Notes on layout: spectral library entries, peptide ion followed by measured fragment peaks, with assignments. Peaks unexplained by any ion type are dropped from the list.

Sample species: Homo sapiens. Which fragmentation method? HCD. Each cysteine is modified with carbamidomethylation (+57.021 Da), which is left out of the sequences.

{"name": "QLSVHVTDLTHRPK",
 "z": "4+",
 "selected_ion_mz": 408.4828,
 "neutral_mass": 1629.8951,
 "mz": [110.072, 129.103, 147.113, 173.129, 201.124, 209.140, 217.082, 224.140, 237.135, 239.115, 244.166, 269.168, 274.155, 294.168, 306.156, 311.173, 316.150, 319.690, 324.166, 367.229, 374.216, 376.233, 400.268, 401.893, 403.981, 404.231, 404.478, 410.239, 431.725, 433.745, 453.209, 463.925, 464.259, 484.271, 533.806, 537.327, 547.302, 548.288, 602.336, 638.374, 751.455, 863.424, 866.487, 967.536],
 "relInt": [100, 21, 6, 6, 6, 26, 7, 6, 35, 5, 20, 34, 36, 18, 6, 8, 6, 22, 25, 6, 5, 24, 31, 68, 9, 43, 20, 33, 34, 5, 9, 24, 29, 30, 45, 61, 18, 17, 30, 32, 7, 21, 20, 20],
 "assignment": ["imm. H", "y1-18", "y1", "internal LS-28", "internal LS", "internal VH-28", "internal TD", "b2-18", "internal VH", "internal TH", "y2", "y4^2", "b5-18^2", "internal HR", "internal SVH-18", "b3-18", "internal VTD", "y5^2", "internal SVH", "y6-18^2", "b7-18^2", "y6^2", "y3", "y10^3", "prec-18^4", "prec-17^4", "prec-17^4 M+1", "b4-18", "b8-18^2", "y7^2", "internal HVTD", "y12^3", "y12^3 M+1", "y8^2", "y9^2", "y4", "b5-18", "b5-17", "y10^2", "y5", "y6", "b8-17", "y7", "y8"]}
Match confidence: confident, 99%

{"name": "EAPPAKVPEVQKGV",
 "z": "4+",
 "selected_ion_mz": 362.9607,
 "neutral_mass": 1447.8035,
 "mz": [102.055, 173.092, 183.076, 265.673, 280.129, 312.940, 313.191, 321.189, 370.207, 378.721, 384.567, 416.918, 428.255, 431.272, 492.302, 527.821, 530.340, 576.347, 659.382, 756.435, 855.502],
 "relInt": [11, 14, 26, 15, 12, 21, 13, 4, 5, 99, 100, 80, 14, 27, 12, 14, 29, 28, 17, 61, 8],
 "assignment": ["a1", "a2", "b2-18", "y5^2", "b3-18", "y12^4", "y12^4 M+1", "y6-18^2", "y7-17^2", "y7^2", "y11^3", "y12^3", "y8^2", "y4", "y9^2", "y10^2", "y5", "y11^2", "y6", "y7", "y8"]}
Match confidence: probable, 90%

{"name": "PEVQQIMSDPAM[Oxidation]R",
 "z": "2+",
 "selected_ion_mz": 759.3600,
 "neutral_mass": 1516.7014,
 "mz": [175.120, 185.092, 199.107, 213.087, 227.102, 228.134, 257.124, 326.171, 356.192, 426.244, 454.229, 490.244, 565.265, 582.288, 667.377, 692.301, 695.374, 727.356, 727.859, 750.353, 750.857, 823.342, 872.430, 936.420, 1000.487, 1028.470, 1047.466, 1064.478, 1128.551, 1192.545, 1227.619, 1291.608],
 "relInt": [18, 9, 33, 5, 100, 12, 11, 42, 8, 44, 36, 57, 9, 29, 5, 13, 14, 13, 19, 8, 9, 49, 19, 27, 19, 8, 8, 25, 15, 25, 10, 13],
 "assignment": ["y1", "internal DP-28", "a2", "internal DP", "b2", "internal VQ", "internal QQ", "b3", "internal VQQ", "y4-64", "b4", "y4", "b5-17", "b5", "a6", "y6", "b6", "prec-64^2", "prec-64^2 M+1", "prec-18^2", "prec-18^2 M+1", "y7", "y8-64", "y8", "y9-64", "b9", "y9-17", "y9", "y10-64", "y10", "y11-64", "y11"]}
Match confidence: confident, 98%